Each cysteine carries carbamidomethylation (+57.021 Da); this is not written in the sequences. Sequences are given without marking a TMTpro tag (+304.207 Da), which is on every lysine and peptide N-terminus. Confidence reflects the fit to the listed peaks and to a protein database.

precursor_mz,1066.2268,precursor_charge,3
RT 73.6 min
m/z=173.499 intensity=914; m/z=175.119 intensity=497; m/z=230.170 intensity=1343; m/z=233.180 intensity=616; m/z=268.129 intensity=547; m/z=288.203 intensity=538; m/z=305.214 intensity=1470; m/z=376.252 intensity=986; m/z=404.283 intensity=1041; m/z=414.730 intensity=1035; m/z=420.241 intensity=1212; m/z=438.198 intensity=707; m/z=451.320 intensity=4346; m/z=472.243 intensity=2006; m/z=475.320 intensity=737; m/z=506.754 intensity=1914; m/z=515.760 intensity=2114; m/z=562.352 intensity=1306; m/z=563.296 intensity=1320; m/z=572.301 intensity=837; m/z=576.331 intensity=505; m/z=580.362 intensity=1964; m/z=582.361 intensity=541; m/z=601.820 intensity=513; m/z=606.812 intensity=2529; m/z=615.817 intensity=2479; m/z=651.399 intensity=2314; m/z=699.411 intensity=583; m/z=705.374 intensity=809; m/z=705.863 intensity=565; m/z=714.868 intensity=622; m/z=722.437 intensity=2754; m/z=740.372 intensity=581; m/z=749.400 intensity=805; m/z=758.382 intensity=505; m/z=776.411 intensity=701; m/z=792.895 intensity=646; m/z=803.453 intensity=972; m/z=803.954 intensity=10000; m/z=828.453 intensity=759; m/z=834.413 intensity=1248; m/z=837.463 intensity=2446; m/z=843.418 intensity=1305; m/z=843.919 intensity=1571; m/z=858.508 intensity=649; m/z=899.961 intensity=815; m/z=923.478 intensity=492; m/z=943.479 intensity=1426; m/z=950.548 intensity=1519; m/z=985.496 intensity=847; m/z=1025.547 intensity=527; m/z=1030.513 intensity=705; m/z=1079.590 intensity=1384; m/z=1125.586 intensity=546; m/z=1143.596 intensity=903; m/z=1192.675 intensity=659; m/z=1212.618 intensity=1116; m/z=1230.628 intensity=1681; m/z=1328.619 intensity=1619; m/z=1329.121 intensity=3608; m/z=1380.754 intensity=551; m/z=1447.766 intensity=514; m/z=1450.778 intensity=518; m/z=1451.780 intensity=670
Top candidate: VASHEDSLSPTSSTLSTLELDAAEK (prob. 0.99)
PTMs: only the fixed ones
Chemical formula: C124[13C]14H228N30[15N]4O51
Theoretical neutral mass: 3195.6644 Da
Error: -1.8 ppm
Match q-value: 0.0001
Observed mass: 3195.659 Da
Order not fixed by the main ion series: P10-T11, S13-L15, S16-T17
What each peak is:
- whole tag, 305.21
- b1, 404.28
- b5++, 414.73
- y1, 451.32
- b6++, 472.24
- b2, 475.32
- b7-H2O++, 506.75
- b7++, 515.76
- b3, 562.35
- b8-H2O++, 563.30
- b8++, 572.30
- y2, 580.36
- b9-H2O++, 606.81
- b9++, 615.82
- y3, 651.40
- b4, 699.41
- b11-H2O++, 705.86
- b11++, 714.87
- y4, 722.44
- b12++, 758.38
- b13-H2O++, 792.90
- b5, 828.45
- y5, 837.46
- b14-H2O++, 843.42
- b14-H2O++ isotope, 843.92
- b15-H2O++, 899.96
- b6, 943.48
- y6, 950.55
- b7, 1030.51
- y7, 1079.59
- b8-H2O, 1125.59
- b8, 1143.60
- y8, 1192.68
- b9-H2O, 1212.62
- b9, 1230.63
- y10, 1380.75

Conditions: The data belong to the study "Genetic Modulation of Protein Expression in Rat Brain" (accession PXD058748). The sample derives from Rattus norvegicus. Digestion of the proteins employed trypsin. Which instrument and fragmentation? Orbitrap Fusion and HCD.